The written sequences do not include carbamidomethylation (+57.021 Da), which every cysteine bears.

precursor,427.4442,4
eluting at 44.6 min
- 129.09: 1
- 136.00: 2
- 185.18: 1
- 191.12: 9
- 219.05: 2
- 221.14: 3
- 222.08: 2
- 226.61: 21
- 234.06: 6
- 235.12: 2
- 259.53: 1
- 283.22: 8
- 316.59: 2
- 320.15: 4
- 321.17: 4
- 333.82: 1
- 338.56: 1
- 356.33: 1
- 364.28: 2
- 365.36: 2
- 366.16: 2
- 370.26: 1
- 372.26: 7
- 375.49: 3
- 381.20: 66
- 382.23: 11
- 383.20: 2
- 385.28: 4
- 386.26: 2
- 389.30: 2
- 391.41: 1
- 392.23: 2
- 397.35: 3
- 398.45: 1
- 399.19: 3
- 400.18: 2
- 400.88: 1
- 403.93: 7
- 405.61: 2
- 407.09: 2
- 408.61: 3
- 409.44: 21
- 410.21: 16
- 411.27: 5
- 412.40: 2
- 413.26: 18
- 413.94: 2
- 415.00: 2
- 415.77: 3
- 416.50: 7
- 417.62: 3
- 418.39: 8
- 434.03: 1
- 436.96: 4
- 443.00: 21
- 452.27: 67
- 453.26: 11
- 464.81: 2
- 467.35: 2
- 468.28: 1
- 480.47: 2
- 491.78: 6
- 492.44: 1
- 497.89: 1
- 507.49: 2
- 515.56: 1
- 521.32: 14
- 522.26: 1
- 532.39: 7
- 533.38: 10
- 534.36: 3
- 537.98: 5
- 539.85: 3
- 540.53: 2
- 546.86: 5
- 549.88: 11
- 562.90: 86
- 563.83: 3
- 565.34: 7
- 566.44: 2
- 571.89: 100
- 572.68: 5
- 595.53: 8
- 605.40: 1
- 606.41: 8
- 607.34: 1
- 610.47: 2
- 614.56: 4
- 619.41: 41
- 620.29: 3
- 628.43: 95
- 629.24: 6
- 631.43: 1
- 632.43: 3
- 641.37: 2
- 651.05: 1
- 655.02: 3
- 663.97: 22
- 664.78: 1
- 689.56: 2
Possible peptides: unassigned
Observed mass: 1705.748 Da

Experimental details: The sample was sourced from Homo sapiens. In vitro kinase assay, SDS-PAGE, TOP2B band excised; in-gel reduction (TCEP), alkylation (iodoacetamide), trypsin digestion; nano C18 LC, 60 min gradient; LTQ-Orbitrap Velos Pro, positive mode, top-10 data-dependent CID; Mascot phosphosite search. Experimental condition: strain: HEK293 (protein source); material: recombinant deubiquitinated TOP2B protein, gel band; treatment: ERK2 kinase; method: nano C18 LC-MS/MS, LTQ-Orbitrap Velos Pro, CID top-10. Enzymatic digestion was performed using trypsin. For these spectra the fragmentation method was CID. MS2 resolution: low (0.5 m/z tolerance).